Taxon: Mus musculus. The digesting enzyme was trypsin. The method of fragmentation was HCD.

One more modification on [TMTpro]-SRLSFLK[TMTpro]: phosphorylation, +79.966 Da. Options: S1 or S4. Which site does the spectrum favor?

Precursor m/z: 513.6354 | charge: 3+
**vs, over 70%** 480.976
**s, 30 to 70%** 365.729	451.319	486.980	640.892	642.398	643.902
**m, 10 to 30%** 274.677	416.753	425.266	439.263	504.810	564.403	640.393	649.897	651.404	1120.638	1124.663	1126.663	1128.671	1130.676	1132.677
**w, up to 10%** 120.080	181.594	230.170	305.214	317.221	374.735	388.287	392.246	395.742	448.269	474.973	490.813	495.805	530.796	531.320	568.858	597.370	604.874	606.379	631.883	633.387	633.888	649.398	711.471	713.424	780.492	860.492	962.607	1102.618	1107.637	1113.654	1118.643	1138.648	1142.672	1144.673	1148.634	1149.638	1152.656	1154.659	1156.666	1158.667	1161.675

The ion evidence from b2++ at 274.677 and b1 at 392.246 matches a modified S4 and not a modification on S1. It sits on S4: [TMTpro]-SRLS[Phospho]FLK[TMTpro].

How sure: very high, 99%
Explained peaks:
- 120.08: immonium F
- 274.68: b2++
- 305.21: whole tag
- 365.73: b4-H3PO4++
- 392.25: b1
- 439.26: b5-H3PO4++
- 451.32: y1
- 480.98: precursor-H3PO4+++
- 495.81: b6-H3PO4++
- 531.32: b2-NH3
- 564.40: y2
- 711.47: y3
- 780.49: y4-H3PO4